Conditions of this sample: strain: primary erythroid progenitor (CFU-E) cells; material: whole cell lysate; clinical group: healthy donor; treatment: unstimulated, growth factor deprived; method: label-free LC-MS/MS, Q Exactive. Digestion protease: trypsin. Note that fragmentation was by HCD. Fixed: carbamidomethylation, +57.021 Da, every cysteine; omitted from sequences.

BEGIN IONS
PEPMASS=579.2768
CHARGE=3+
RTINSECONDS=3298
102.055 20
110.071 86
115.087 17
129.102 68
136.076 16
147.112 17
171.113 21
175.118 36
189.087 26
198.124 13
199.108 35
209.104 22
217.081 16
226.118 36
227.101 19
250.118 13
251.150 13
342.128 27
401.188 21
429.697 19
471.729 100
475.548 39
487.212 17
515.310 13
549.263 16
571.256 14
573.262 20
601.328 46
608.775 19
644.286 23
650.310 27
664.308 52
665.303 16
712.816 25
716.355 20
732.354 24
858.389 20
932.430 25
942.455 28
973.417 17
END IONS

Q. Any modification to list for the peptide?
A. Yes, it carries deamidation on N9.

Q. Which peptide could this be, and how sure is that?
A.
* TPIHAAATN(deam)GHSECLR (prob. 99%)

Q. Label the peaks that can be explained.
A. y1 = 175.12, y5 = 664.31, y6 2+ = 401.19, y7 = 858.39, y7 2+ = 429.70, y8 = 973.42, y8 2+ = 487.21, y10 2+ = 573.26, y11 2+ = 608.78, y12 2+ = 644.29, y13 2+ = 712.82, y13 3+ = 475.55, b2 = 199.11, a2 = 171.11, Imm-E = 102.06, Imm-H = 110.07